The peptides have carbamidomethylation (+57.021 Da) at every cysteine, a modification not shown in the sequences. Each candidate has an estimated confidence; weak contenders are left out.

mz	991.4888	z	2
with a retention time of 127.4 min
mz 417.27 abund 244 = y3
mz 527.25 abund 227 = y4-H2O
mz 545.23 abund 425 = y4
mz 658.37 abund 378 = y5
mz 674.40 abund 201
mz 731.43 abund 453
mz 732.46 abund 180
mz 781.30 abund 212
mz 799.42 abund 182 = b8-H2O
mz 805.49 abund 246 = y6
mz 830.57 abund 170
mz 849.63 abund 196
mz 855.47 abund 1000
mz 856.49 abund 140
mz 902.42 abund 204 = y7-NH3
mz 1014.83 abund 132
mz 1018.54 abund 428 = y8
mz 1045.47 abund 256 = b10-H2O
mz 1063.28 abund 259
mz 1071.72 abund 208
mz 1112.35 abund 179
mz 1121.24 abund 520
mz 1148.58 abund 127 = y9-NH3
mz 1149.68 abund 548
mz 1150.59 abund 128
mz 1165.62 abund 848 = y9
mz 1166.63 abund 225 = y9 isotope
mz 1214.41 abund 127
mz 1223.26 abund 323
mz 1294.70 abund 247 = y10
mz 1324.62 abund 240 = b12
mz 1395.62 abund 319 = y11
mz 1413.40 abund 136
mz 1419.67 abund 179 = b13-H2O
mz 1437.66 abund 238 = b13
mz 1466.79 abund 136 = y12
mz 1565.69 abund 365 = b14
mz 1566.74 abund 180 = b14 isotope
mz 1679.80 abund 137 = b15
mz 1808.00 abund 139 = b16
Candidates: {"STVDLATEFVNM[Oxidation]IQNQR": "99%"}
Chemical formula: C83H136N24O30S | Monoisotopic mass: 1980.9575 Da | Mass error: +2.8 ppm | Explained intensity: 54% | Order not shown by the fragments: S1-L5, V10-N11

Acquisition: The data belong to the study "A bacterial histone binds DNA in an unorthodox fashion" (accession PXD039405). Recorded for this sample: organism: Bdellovibrio bacteriovorus; material: cells; extract: sucrose gradient top fraction (soluble cytosolic proteins); method: LTQ Orbitrap Velos, CID, 120 min stepped gradient. Proteins were proteolysed with trypsin. The experiment used CID for fragmentation. Fragment tolerance: 0.5 m/z.